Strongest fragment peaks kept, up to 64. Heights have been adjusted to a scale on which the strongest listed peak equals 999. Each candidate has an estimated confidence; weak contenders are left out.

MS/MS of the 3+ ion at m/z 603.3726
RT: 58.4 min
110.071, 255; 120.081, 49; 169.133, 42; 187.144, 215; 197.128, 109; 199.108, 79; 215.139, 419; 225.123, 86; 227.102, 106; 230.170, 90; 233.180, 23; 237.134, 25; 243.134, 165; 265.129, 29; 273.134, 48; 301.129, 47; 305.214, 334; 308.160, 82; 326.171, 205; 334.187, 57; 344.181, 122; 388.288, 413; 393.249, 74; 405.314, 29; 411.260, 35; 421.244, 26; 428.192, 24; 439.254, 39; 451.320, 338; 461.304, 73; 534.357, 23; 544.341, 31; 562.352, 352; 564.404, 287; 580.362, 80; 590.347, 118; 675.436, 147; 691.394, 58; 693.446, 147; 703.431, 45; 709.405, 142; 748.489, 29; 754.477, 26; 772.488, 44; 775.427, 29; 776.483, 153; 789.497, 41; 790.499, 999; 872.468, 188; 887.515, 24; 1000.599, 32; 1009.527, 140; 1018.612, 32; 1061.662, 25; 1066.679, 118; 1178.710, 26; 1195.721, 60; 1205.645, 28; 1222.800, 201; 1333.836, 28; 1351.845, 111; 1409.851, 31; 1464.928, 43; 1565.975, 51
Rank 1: ELTLEK[TMTpro]PELK[TMTpro] (0.99)
Mods: a TMTpro tag on K6 and a TMTpro tag on K10
Backbone bonds with an ion: 8 of 9
Residues the ladder does not order: E1-L2
Annotation: [(790.499, "y4"), (215.139, "a2"), (562.352, "internal EK[TMTpro]"), (451.320, "y1"), (305.214, "cleaved tag"), (564.404, "y2"), (326.171, "b3-H2O"), (1222.800, "y5"), (243.134, "b2"), (776.483, "internal TLEK[TMTpro]"), (675.436, "y3-H2O"), (693.446, "y3"), (344.181, "b3"), (1351.845, "y6"), (227.102, "internal PE"), (225.123, "b2-H2O"), (199.108, "internal PE-CO"), (1565.975, "y8"), (772.488, "y4-H2O"), (1464.928, "y7"), (439.254, "b4-H2O"), (1018.612, "b6"), (1000.599, "b6-H2O"), (544.341, "internal EK[TMTpro]-H2O"), (1333.836, "y6-H2O"), (534.357, "internal EK[TMTpro]-CO")]

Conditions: The sample derives from Rattus norvegicus. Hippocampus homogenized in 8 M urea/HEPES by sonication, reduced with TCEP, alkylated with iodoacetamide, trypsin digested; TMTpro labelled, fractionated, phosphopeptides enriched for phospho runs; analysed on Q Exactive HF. Sample conditions: material: hippocampus; time: young adult (8 weeks old at start); tmt mix: ethanol gavage and water gavage rats; fraction: 23. The enzyme used for digestion was trypsin. The instrument in this experiment was Q Exactive HF.